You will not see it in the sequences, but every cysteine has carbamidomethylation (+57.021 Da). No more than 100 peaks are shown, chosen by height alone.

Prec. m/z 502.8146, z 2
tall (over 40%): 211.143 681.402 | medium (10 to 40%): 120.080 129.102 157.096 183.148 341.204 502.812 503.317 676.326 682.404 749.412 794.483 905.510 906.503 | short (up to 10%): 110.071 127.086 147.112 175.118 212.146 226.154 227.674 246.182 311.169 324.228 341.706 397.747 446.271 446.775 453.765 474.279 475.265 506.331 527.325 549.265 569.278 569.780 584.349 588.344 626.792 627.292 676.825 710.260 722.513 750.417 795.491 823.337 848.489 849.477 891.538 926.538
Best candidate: LPLPPAIQR
Conf.: 99%
Also possible: n/a
Mods: none
Calculated monoisotopic mass: 1003.6179 Da
Precursor mass error: -3.2 ppm
Intensity explained: 51%
Cleavages seen: 5 of 8
Protein's organism: Homo sapiens
Neutral mass: 1003.615 Da
Peaks accounted for: 175.118 [y1]; 183.148 [a2]; 211.143 [b2]; 212.146 [b2 M+1]; 324.228 [b3]; 341.204 [y6(2+)]; 341.706 [y6(2+) M+1]; 397.747 [y7(2+)]; 446.271 [y8(2+)]; 502.812 [p(2+)]; 584.349 [y5]; 681.402 [y6]; 682.404 [y6 M+1]; 794.483 [y7]; 795.491 [y7 M+1]; 891.538 [y8]

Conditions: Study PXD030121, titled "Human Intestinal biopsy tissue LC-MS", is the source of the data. The origin of the sample is Homo sapiens. Experimental condition: material: colon biopsy tissue; clinical group: severe ulcerative colitis; treatment: none (no infliximab history). Proteins were digested with trypsin. Instrument: Orbitrap Exploris 480, HCD.